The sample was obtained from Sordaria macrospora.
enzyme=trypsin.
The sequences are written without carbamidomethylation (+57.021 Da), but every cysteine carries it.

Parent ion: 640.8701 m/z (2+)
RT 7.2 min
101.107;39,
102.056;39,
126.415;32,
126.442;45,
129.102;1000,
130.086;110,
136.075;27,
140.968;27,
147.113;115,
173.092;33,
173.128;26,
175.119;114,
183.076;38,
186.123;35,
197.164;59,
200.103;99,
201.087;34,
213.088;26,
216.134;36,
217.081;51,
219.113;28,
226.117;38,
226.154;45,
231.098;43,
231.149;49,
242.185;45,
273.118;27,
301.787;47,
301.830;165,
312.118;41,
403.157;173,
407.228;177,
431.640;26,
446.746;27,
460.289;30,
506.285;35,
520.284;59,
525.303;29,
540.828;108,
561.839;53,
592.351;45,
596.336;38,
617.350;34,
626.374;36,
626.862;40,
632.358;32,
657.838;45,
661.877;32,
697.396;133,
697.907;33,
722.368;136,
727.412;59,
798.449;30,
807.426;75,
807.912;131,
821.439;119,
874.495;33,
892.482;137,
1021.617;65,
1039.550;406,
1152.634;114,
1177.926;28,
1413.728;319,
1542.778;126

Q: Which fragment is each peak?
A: 129.102 y1-H2O, 1039.550 y9, 407.228 y3, 892.482 y8, 821.439 y7, 147.113 y1, 1152.634 y10, 130.086 y1-NH3, 520.284 y9(2+), 242.185 b2, 101.107 a1, 632.358 p-NH3(2+), 460.289 b4, 136.075 imm. Y, 446.746 y8(2+)

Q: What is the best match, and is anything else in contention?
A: KIFATQGKPYK, 99%

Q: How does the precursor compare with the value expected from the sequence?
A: Calculated m/z: 640.8717; error: -2.5 ppm.

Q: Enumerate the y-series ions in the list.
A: y1, y3, y7, y8, y9 and y10.

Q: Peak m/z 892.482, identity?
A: m/z 892.482 is labelled y8, which refers to the last 8 residues (ATQGKPYK), charge 1+.

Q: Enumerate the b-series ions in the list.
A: b2 and b4.